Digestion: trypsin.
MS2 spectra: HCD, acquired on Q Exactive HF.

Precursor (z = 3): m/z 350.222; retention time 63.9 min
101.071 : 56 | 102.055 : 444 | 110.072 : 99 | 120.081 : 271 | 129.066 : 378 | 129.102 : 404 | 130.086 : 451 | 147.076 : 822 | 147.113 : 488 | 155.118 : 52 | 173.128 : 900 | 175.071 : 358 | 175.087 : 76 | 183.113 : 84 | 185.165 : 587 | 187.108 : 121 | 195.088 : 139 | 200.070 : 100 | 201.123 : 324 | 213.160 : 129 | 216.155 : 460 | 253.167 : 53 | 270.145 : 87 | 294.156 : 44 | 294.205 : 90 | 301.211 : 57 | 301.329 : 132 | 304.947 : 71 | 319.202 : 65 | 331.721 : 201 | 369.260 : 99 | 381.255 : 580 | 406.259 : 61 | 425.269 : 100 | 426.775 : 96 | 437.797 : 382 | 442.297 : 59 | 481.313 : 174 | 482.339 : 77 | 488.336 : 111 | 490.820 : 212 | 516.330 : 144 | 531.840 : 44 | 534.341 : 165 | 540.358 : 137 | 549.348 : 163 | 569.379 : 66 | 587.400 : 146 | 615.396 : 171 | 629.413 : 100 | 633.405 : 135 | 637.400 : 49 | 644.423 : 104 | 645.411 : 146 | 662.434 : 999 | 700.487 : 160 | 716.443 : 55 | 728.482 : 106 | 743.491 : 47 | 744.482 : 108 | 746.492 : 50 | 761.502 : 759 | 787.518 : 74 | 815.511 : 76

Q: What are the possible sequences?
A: SSLVLRFVK
Estimated probability: 0.99
Alternatives: -

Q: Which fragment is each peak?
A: [(120.081, "F immonium"), (129.102, "y1-H2O"), (130.086, "y1-NH3"), (147.076, "a2"), (147.113, "y1"), (173.128, "int(SL-CO)"), (175.071, "b2"), (183.113, "int(SL-H2O)"), (185.165, "int(LV-CO)"), (201.123, "int(SL)"), (213.160, "int(LV)"), (270.145, "b3-H2O"), (331.721, "y5²⁺"), (369.260, "int(VLR)"), (381.255, "y6²⁺"), (437.797, "y7²⁺"), (481.313, "y8²⁺"), (516.330, "int(VLRF)"), (549.348, "y4"), (645.411, "y5-NH3"), (662.434, "y5"), (744.482, "y6-NH3"), (761.502, "y6")]

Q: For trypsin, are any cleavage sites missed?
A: Cleavage was missed after R6, for a total of 1.

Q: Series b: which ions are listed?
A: b2.

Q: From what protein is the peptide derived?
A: GTP-binding protein Di-Ras1 (Diras1, Q91Z61), residues 21 to 29; it is shared, with other genes numbering 4.

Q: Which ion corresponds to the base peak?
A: m/z 662.434 represents y5, namely the last 5 residues (LRFVK), charge 1+.